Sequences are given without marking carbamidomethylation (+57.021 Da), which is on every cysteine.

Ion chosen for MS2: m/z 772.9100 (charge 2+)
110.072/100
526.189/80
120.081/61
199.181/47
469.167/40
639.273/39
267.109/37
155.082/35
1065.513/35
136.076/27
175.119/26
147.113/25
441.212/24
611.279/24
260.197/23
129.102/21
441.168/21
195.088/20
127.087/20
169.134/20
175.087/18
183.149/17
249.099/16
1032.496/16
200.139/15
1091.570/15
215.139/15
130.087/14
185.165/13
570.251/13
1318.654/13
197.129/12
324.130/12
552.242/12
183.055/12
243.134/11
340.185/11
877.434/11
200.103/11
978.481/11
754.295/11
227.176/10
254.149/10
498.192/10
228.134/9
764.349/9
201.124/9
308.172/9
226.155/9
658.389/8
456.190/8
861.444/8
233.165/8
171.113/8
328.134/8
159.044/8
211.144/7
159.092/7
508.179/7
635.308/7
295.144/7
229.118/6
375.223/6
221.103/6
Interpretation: LIGPVSTLEEMDIK - 90%
Calculated mass: 1543.8167 Da; Error: -7.3 ppm; Share of listed intensity explained: 20%
Fragment matches: y1 (147.113) | y2 (260.197) | y3 (375.223) | y5 (635.308) | y6 (764.349) | y7 (877.434) | y8 (978.481) | y9 (1065.513) | y12 (1318.654) | b2 (227.176) | y1-H2O (129.102) | y1-NH3 (130.087) | a2 (199.181)

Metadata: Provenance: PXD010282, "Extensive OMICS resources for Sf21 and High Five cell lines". The study's record names Spodoptera frugiperda and Trichoplusia ni. Conditions of this sample: strain: Sf21; material: cells; extract: tryptic peptides, high pH reversed-phase prefractionated; method: MaxQuant Andromeda peak list, HCD FTMS. The protease used was trypsin. Fragments with a clear isotope pattern were recalculated as singly charged ions.